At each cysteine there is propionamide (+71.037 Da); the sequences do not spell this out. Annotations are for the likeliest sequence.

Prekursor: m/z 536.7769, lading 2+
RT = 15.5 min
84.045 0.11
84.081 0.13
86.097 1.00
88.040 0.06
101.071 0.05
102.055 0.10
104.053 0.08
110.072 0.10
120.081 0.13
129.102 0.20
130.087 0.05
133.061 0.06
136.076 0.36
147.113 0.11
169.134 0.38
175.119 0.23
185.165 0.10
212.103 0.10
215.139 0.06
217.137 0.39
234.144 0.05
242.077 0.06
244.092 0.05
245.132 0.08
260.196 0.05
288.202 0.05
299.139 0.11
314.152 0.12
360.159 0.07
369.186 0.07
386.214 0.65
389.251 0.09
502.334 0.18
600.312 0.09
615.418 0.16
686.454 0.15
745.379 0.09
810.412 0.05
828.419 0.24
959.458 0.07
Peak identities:
- 175.119: y1 +R
- 386.214: y3 +PN
- 600.312: y5 +VD
- 828.419: y7 +S[+27.9949]I
- 959.458: y8 +M
- 245.132: b2 +IM
- 360.159: b3 +S[+27.9949]
- 369.186: y3-NH3
- 810.412: y7-H2O
- 217.137: a2
- 212.103: internal-PN
- 86.097: immonium L/I
- 88.040: immonium D
- 104.053: immonium M
First choice: IMS[+27.9949]IVDPNR (0.90)
Cleavages seen: 6 of 8
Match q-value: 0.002
From protein: Alpha-actinin-1 (ACTN1, P12814)
Protein positions: 795-803
Species: Homo sapiens

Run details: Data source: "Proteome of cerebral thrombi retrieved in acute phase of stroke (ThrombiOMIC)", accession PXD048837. The sample was obtained from Homo sapiens. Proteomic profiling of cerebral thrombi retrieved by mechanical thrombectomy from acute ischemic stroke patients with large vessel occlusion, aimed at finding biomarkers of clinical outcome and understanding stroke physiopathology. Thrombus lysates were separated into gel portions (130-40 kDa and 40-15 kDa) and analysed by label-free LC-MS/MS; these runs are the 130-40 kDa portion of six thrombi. Sample conditions: material: cerebral thrombus; clinical group: acute ischemic stroke with large vessel occlusion; treatment: mechanical thrombectomy; extract: gel portion 130-40 kDa, in-gel tryptic digest. Peptides were generated by digestion with trypsin. The mass spectrometer used was Q Exactive, with HCD as the fragmentation method.